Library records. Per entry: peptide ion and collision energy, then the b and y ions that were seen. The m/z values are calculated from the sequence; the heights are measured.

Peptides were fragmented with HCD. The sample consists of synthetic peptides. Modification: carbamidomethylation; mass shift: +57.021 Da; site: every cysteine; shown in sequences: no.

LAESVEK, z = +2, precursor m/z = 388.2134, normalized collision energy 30
[147.1128,466] y1
[185.1284,291] b2
[276.1554,345] y2
[314.1711,11] b3
[375.2238,87] y3
[462.2558,215] y4
[591.2985,593] y5
[662.3356,1000] y6

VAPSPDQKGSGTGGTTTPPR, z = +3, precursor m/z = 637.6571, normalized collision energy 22
[171.1128,321] b2
[268.1656,23] b3
[272.1717,7] y2
[355.1976,86] b4
[369.2245,89] y3
[444.2327,9] y9++
[470.2722,60] y4
[472.7434,9] y10++
[544.7702,10] y12++
[563.2804,34] b12++
[567.2773,8] b6
[571.3198,74] y5
[591.7911,23] b13++
[608.8177,15] y13++
[620.3018,17] b14++
[670.8257,30] b15++
[672.3675,24] y6
[672.8469,47] y14++
[721.3495,19] b16++
[729.3890,42] y7
[730.3604,30] y15++
[771.8734,18] b17++
[778.8868,624] y16++
[786.4105,65] y8
[822.4028,133] y17++
[870.9292,1000] y18++
[906.4478,36] y19++

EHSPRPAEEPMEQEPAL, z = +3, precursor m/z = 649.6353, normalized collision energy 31
[132.1019,128] y1
[203.1390,128] y2
[267.1088,266] b2
[300.1918,1000] y3
[354.1408,135] b3
[517.2385,151] b9++
[565.7649,229] b10++
[607.2947,51] b5
[631.2852,316] b11++
[695.8065,349] b12++
[759.8357,363] b13++
[824.3570,429] b14++
[872.8834,71] b15++
[904.4272,79] b8
[908.4020,76] b16++
[1033.4697,405] b9
[1261.5630,90] b11
[1390.6056,135] b12

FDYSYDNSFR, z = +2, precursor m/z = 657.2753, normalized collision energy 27
[175.1190,55] y1
[263.1026,639] b2
[322.1874,43] y2
[401.1799,36] y6++
[409.2194,76] y3
[426.1660,139] b3
[444.6960,7] y7++
[513.1980,76] b4
[523.2623,226] y4
[526.2276,150] y8++
[638.2892,446] y5
[676.2613,7] b5
[801.3526,738] y6
[888.3846,1000] y7
[1051.4480,743] y8
[1166.4749,279] y9

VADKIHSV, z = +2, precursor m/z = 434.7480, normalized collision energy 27
[118.0863,26] y1
[171.1128,378] b2
[205.1183,287] y2
[286.1397,48] b3
[292.1818,18] y5++
[332.6925,113] b6++
[342.1772,201] y3
[349.6952,177] y6++
[376.2085,362] b7++
[385.2138,1000] y7++
[414.2347,38] b4
[455.2613,112] y4
[527.3188,58] b5
[583.3562,122] y5
[664.3777,206] b6
[698.3832,796] y6
[751.4097,109] b7
[769.4203,752] y7

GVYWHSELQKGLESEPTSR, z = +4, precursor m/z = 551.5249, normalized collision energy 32
[157.0972,214] b2
[175.1190,135] y1
[230.6293,489] y4++
[262.1510,80] y2
[320.1605,37] b3
[322.1530,142] b5++
[363.1987,232] y3
[460.2514,1000] y4
[538.9352,20] b14+++
[552.2882,88] y10++
[566.6199,481] y15+++
[589.2940,56] y5
[616.3175,31] y11++
[628.6464,132] y16+++
[643.3198,64] b11++
[672.8595,79] y12++
[676.3260,218] y6
[676.9936,126] b18+++
[683.0009,332] y17+++
[699.8619,44] b12++
[737.3808,52] y13++
[764.3832,36] b13++
[780.8969,325] y14++
[805.3687,161] y7
[807.8992,34] b14++
[849.4263,259] y15++
[918.4527,62] y8
[972.4574,47] b8
[975.4742,200] y9
[1100.5160,65] b9
[1103.5691,32] y10
[1231.6277,21] y11

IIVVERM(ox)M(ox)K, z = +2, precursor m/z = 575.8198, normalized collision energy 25
[147.1128,32] y1
[227.1754,853] b2
[294.1482,40] y2
[326.2438,275] b3
[363.6673,11] y5++
[413.2015,146] y6++
[425.3122,49] b4
[429.2493,10] b7++
[441.1836,21] y3
[462.7357,1000] y7++
[502.7670,29] b8++
[519.2777,359] y8++
[554.3548,49] b5
[597.2847,171] y4
[710.4559,23] b6
[726.3273,215] y5
[825.3958,404] y6
[857.4913,40] b7
[924.4641,830] y7
[1004.5267,37] b8
[1037.5482,27] y8

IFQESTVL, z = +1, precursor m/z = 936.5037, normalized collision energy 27
[231.1703,61] y2
[261.1598,320] b2
[389.2183,848] b3
[419.2500,32] y4
[518.2609,1000] b4
[548.2926,52] y5
[605.2930,215] b5
[676.3512,120] y6
[706.3406,210] b6
[805.4091,209] b7

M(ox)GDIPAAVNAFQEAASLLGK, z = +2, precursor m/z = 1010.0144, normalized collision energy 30
[204.1343,112] y2
[205.0641,354] b2
[317.2183,64] y3
[320.0911,1000] b3
[430.3024,68] y4
[433.1751,220] b4
[517.3344,124] y5
[659.4086,51] y7
[672.3021,57] b7
[788.4512,62] y8
[793.9305,329] y16++
[850.4725,58] y17++
[916.5098,95] y9
[1063.5782,132] y10
[1134.6154,66] y11
[1248.6583,232] y12
[1347.7267,95] y13
[1418.7638,109] y14
[1586.8536,602] y16

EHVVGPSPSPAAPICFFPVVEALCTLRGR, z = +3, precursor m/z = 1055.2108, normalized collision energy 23
[175.1190,318] y1
[267.1088,574] b2
[366.1772,1000] b3
[465.2456,591] b4
[473.7662,69] y8++
[522.2671,504] b5
[706.3519,92] b7
[890.4366,139] b9
[1018.0344,131] y17++
[1053.5530,81] y18++
[1109.5537,52] b21++
[1137.5979,112] y20++
[1201.6143,395] b23++
[1229.6404,270] y22++
[1281.6296,56] b24++
[1321.6827,418] y24++
[1350.1935,580] y25++
[1399.7277,255] y26++
[1449.2618,116] y27++

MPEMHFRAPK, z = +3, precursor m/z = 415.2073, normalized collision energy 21
[147.1128,15] y1
[229.1005,3] b2
[244.1656,4] y2
[358.1431,9] b3
[378.2192,10] y6++
[443.7394,28] y7++
[508.2607,85] y8++
[549.2546,4] b9++
[556.7871,1000] y9++
[618.3722,12] y5
[755.4311,13] y6
[886.4716,7] y7